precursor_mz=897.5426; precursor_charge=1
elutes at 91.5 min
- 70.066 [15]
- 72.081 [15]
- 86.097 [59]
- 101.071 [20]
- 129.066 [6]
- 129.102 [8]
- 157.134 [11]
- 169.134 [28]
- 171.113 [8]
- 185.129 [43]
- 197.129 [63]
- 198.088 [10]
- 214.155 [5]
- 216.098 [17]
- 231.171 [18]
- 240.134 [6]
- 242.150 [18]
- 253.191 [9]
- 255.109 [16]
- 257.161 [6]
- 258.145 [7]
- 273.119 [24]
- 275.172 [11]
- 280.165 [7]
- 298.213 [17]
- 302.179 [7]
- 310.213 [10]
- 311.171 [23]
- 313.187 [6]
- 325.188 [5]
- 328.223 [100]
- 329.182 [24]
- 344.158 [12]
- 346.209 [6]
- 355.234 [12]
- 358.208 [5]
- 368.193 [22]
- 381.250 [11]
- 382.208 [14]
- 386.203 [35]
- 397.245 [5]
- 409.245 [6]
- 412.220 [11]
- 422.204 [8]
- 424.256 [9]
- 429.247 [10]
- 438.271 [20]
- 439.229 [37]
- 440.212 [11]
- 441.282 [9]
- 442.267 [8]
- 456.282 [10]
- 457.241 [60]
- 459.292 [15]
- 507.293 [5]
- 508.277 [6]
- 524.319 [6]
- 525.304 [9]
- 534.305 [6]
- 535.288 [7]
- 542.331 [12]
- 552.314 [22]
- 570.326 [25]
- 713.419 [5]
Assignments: 328.223: y3, 86.097: L/I immonium, 185.129: b2, 386.203: int. IGSQ, 570.326: b6, 329.182: int. AIGS, 273.119: int. GSQ, 552.314: b6-18, 438.271: y4-18, 101.071: Q immonium, 231.171: y2, 242.150: int. AIG, 298.213: b3, 255.109: int. GSQ-18, 72.081: V immonium, 70.066: P immonium, 542.331: a6, 355.234: b4, 157.134: a2, 412.220: int. SQPV, 310.213: y3-18, 456.282: y4, 424.256: b5-18, 525.304: y5-18, 442.267: b5, 258.145: int. IGS, 240.134: int. IGS-18, 325.188: int. QPV, 713.419: y7
Top candidate: IAIGSQPVL
Confidence: very strong
Formula: C41H72N10O12
Calculated mass: 896.5331 Da
Matched intensity: 55%
Cleavages seen: 6 of 8
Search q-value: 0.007
Protein: Endoplasmic reticulum lectin 1 (ERLEC1, Q96DZ1)
Location: 311-319
Taxon: Homo sapiens
Neutral mass: 896.535 Da
Residues the ladder does not order: I1-A2, V8-L9

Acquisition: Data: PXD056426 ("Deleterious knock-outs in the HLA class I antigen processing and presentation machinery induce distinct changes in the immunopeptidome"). The sample analysed here came from Homo sapiens. Sample details: strain: HAP1; material: cultured cells; extract: HLA class I immunopeptides (W6/32 immunoprecipitation). No protease was added before measurement. Instrument used: Q Exactive HF. Fragmentation used: HCD.